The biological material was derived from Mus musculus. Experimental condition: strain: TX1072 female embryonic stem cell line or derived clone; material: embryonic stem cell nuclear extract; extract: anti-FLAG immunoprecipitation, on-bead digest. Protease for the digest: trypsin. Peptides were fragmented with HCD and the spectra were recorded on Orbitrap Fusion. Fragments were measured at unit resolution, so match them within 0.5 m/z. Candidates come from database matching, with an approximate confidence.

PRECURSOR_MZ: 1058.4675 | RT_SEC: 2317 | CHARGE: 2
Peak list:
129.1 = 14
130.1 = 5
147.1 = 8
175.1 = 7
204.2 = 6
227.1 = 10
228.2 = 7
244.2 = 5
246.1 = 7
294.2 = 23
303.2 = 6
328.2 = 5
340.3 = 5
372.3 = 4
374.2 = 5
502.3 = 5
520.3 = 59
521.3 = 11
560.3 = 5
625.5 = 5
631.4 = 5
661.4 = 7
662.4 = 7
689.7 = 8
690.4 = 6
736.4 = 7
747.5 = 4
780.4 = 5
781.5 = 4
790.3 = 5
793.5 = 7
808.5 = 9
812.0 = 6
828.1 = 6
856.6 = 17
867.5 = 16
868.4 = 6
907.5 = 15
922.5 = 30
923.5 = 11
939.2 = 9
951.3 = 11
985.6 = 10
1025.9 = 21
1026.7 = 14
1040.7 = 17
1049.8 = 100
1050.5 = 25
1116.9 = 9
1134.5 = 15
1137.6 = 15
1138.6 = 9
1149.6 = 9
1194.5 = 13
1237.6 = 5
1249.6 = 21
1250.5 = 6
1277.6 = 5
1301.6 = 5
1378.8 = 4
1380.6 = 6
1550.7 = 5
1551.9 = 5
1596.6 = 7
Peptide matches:
1. RSQSTTFNPDDMSEPEFK (firm)
Share of listed intensity explained: 58%; Bond coverage: 12 of 17; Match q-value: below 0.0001; From protein: Liprin-beta-1 (Ppfibp1, Q8C8U0); Protein positions: 557-574; Organism: Mus musculus
Peak identities: [(147.1, "y1"), (294.2, "y2"), (520.3, "y4"), (736.4, "y6"), (867.5, "y7"), (1194.5, "y10"), (244.2, "b2"), (372.3, "b3"), (560.3, "b5"), (661.4, "b6"), (808.5, "b7"), (922.5, "b8"), (1134.5, "b10"), (1249.6, "b11"), (1380.6, "b12"), (1596.6, "b14"), (985.6, "b17++"), (502.3, "y4-H2O"), (631.4, "y5-H2O"), (227.1, "b2-NH3"), (790.3, "b7-H2O"), (780.4, "a7"), (129.1, "y1-H2O or a1"), (1049.8, "precursor-H2O++"), (521.3, "y4 M+1"), (868.4, "y7 M+1"), (923.5, "b8 M+1"), (1250.5, "b11 M+1")]